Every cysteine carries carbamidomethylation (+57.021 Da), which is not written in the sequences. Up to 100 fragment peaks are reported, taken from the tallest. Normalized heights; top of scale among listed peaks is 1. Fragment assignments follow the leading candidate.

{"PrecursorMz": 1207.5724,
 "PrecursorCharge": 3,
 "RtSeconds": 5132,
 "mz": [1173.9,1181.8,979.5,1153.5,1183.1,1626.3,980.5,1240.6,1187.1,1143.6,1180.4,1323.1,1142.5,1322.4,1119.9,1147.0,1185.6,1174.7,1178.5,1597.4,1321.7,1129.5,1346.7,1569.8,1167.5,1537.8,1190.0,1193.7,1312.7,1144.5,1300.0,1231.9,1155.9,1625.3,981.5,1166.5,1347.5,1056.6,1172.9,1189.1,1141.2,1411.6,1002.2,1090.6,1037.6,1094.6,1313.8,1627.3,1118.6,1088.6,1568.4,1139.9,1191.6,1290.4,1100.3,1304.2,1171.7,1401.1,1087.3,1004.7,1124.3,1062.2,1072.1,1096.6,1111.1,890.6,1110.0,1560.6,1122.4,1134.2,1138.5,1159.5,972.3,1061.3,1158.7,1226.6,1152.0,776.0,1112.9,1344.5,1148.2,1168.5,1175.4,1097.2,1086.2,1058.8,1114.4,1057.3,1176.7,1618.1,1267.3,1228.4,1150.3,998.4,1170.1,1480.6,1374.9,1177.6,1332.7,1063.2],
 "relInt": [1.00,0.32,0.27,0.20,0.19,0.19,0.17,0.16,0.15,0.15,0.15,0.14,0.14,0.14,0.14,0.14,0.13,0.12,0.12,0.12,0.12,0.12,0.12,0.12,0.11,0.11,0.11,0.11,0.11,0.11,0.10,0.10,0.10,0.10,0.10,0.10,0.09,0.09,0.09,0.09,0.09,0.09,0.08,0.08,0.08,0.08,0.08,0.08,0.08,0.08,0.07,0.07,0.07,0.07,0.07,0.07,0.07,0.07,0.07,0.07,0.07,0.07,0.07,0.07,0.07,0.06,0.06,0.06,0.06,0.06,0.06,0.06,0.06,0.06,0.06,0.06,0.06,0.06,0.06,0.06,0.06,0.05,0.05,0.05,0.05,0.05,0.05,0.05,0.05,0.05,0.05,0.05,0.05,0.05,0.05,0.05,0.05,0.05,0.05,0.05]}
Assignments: none made
Ranked matches: no confident match
Measured neutral mass: 3619.695 Da

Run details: Proteins were digested with trypsin. MS/MS fragmentation: CID. Fragment m/z values are accurate only to about 0.5.